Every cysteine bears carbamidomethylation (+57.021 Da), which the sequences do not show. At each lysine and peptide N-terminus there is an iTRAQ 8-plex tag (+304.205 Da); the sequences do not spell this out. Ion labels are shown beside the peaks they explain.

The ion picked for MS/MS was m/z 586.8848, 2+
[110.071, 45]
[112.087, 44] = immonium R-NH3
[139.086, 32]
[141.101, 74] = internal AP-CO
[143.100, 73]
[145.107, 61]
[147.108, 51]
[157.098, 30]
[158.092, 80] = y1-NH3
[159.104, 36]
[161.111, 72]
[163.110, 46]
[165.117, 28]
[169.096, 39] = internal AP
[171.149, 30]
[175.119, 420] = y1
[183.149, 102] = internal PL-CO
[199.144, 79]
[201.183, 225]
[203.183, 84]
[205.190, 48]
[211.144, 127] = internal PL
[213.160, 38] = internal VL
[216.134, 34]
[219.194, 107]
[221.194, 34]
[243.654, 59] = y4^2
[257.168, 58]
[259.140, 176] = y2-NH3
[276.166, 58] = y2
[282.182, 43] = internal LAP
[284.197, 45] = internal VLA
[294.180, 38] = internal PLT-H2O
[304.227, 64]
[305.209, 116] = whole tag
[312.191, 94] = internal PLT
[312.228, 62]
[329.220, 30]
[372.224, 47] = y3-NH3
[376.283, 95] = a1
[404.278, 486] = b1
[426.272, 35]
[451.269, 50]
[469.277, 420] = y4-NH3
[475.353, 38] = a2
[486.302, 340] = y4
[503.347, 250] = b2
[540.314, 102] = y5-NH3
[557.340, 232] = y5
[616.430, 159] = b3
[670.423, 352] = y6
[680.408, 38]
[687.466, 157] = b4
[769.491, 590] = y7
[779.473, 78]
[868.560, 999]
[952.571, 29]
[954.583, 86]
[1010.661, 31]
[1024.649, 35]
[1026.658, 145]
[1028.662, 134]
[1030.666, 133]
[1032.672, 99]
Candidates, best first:
  VVLAPLTR, confident
Mods: only the fixed ones; Elemental formula: C47[13C]7H97N14[15N]O13; Theoretical neutral mass: 1171.7595 Da; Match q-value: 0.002; Taxon: Phaeodactylum tricornutum; Measured neutral mass: 1171.755 Da

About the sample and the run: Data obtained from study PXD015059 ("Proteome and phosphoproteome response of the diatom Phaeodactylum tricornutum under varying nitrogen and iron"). The sample was sourced from Phaeodactylum tricornutum. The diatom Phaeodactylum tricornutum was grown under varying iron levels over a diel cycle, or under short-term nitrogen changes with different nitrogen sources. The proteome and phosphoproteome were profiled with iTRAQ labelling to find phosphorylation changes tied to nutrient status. Experimental condition: material: cells. Proteins were subjected to digestion with trypsin. Data were collected on LTQ Orbitrap Velos.